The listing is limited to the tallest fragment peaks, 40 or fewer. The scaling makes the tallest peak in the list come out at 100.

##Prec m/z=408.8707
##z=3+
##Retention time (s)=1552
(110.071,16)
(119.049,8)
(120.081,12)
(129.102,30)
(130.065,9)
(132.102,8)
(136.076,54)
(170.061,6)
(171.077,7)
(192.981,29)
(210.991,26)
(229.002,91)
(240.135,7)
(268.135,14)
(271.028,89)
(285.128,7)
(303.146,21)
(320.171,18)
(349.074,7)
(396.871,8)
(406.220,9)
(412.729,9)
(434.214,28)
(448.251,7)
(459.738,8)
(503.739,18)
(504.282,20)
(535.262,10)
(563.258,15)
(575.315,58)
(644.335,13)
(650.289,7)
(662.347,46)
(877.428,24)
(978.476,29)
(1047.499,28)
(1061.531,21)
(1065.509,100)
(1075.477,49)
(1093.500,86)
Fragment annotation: 132.102 y1, 136.076 imm. Y, 303.146 b2-17, 320.171 b2, 406.220 a3, 434.214 b3, 503.739 b8^2, 504.282 y4, 535.262 a4, 563.258 b4, 575.315 y5, 644.335 y6-18, 650.289 b5, 662.347 y6, 877.428 b7, 1061.531 y9, 1065.509 a9, 1093.500 b9
ID: YRNESARESL (confident, 99%)
Mods: none; Elemental formula: C50H81N17O19; Precursor mass error: +0.7 ppm; Intensity explained: 53%; Backbone bonds with an ion: 9 of 9; Order not fixed by the main ion series: none

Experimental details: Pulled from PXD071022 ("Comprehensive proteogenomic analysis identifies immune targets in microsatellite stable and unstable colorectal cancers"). Sample source (organism): Homo sapiens. Recorded for this sample: material: primary tumor tissue (colon); clinical group: colorectal adenocarcinoma; extract: HLA class I peptides (W6/32 immunoprecipitation). Keep in mind that nobody digested this sample with a protease before measuring it. Spectra were acquired on Orbitrap Ascend.